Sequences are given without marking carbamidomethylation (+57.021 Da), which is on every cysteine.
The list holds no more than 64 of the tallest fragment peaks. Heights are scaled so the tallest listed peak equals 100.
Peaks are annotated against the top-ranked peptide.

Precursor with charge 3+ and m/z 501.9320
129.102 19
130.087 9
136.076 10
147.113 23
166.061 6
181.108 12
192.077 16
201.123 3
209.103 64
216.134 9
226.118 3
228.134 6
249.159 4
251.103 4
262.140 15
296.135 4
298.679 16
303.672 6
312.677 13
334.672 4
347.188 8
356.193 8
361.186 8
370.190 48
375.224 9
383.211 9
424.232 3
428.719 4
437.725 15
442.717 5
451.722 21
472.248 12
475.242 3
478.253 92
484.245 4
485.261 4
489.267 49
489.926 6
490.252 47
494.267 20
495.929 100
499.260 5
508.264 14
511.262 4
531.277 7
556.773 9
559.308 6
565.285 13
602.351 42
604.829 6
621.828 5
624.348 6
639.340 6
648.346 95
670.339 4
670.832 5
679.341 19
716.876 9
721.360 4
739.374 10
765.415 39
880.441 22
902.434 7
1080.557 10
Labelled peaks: [(147.113, "y1"), (262.140, "y2"), (375.224, "y3"), (489.267, "y4"), (602.351, "y5"), (765.415, "y6"), (383.211, "y6²⁺"), (880.441, "y7"), (1080.557, "y9"), (604.829, "y10²⁺"), (648.346, "y11²⁺"), (716.876, "y12²⁺"), (478.253, "y12³⁺"), (209.103, "b2"), (296.135, "b3"), (424.232, "b4"), (511.262, "b5"), (624.348, "b6"), (312.677, "b6²⁺"), (739.374, "b7"), (370.190, "b7²⁺"), (902.434, "b8"), (451.722, "b8²⁺"), (508.264, "b9²⁺"), (565.285, "b10²⁺"), (621.828, "b11²⁺"), (679.341, "b12²⁺"), (129.102, "y1-H2O"), (130.087, "y1-NH3"), (639.340, "y11-H2O²⁺"), (303.672, "b6-H2O²⁺"), (721.360, "b7-H2O"), (361.186, "b7-H2O²⁺"), (442.717, "b8-H2O²⁺"), (499.260, "b9-H2O²⁺"), (556.773, "b10-NH3²⁺"), (670.339, "b12-H2O²⁺"), (670.832, "b12-NH3²⁺"), (181.108, "a2"), (495.929, "p-H2O³⁺"), (201.123, "int(SL)"), (216.134, "int(SK)"), (228.134, "int(LN)"), (136.076, "imm(Y)")]
Putative peptide: AHSKSLDYLNLDK
Match confidence: 99%
Explained intensity: 81%
Bond coverage: 12 of 12
Stretches of unproven order: none

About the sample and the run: Recorded for this sample: run type: standard. MS/MS fragmentation: HCD. The sample consists of synthetic peptides.